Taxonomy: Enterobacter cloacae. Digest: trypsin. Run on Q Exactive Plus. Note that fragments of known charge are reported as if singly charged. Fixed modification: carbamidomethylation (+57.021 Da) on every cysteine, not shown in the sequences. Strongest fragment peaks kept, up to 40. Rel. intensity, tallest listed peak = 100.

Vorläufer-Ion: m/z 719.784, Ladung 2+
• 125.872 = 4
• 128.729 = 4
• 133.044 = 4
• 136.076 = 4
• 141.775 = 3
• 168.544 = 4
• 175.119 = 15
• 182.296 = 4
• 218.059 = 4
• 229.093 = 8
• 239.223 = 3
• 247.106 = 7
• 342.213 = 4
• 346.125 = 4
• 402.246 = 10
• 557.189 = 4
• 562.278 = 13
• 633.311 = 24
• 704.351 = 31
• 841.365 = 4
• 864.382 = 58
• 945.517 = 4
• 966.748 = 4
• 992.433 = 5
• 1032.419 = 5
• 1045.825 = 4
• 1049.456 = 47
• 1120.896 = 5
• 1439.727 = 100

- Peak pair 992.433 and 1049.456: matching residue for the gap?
  The residue matching the gap of 57.023 is glycine (G), residue mass 57.021.

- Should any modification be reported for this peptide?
  Modifications to report: none.

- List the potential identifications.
  GDGCGQCAACNLR
Est. probability: 0.99

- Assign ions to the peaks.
  175.119: y1; 402.246: y3; 562.278: y4; 633.311: y5; 704.351: y6; 864.382: y7; 992.433: y8; 1049.456: y9; 1032.419: y9-NH3; 218.059: int GC; 133.044: imm. C(cam)

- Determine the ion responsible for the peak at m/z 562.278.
  The m/z 562.278 peak is y4, meaning the last 4 residues (CNLR), charge 1+.

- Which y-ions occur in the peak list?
  y1, y3, y4, y5, y6, y7, y8 and y9.

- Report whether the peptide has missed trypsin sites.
  The peptide contains none.

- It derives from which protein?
  7-cyano-7-deazaguanine synthase (queC, A0A157DFL5), residues 194 to 206.